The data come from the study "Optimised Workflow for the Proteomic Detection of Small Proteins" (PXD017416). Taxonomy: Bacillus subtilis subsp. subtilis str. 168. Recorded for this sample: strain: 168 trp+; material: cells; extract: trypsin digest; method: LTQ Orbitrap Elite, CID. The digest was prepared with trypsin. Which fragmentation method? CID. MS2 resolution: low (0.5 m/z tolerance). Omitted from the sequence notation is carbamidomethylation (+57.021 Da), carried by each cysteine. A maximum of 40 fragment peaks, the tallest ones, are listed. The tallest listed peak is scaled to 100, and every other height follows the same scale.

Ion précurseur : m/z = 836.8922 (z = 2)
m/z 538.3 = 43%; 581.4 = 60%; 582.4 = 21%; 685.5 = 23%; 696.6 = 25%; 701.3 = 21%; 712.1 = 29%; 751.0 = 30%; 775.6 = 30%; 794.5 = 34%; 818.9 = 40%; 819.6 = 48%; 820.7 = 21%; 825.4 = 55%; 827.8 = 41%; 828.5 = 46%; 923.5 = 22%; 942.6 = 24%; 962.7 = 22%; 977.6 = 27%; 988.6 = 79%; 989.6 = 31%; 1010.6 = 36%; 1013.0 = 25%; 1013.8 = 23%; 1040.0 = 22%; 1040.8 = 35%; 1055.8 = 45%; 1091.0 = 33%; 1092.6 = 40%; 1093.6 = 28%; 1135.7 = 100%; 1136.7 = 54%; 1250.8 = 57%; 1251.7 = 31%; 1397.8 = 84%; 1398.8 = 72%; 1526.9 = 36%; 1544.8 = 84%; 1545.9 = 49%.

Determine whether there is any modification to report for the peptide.
No modification to report.

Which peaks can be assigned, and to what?
y5 (581.4) | y6 +D (696.6) | y7 +E (825.4) | y8 +Y (988.6) | y9 +F (1135.7) | y10 +D (1250.8) | y11 +F (1397.8) | y12 +F (1544.8) | b4 (538.3) | b5 +F (685.5) | b7 +YE (977.6) | b8 +D (1092.6) | b12 (1526.9) | precursor-H2O++ (827.8) | y5 13C (582.4) | y8 13C (989.6) | b8 13C (1093.6) | y9 13C (1136.7) | y10 13C (1251.7) | y11 13C (1398.8) | y12 13C (1545.9)

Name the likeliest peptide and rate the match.
KFFDFYEDFMGVK
Reliability: very strong, 99%

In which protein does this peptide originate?
Uncharacterized metallophosphoesterase-like protein YydB (yydB, Q45600), residues 127 to 139.

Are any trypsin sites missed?
The chain stayed uncut after K1, which makes 1.

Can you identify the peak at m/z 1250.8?
mz=1250.8; ion=y10; description=the last 10 residues (DFYEDFMGVK), charge 1+

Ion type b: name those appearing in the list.
b4, b5, b7, b8 and b12.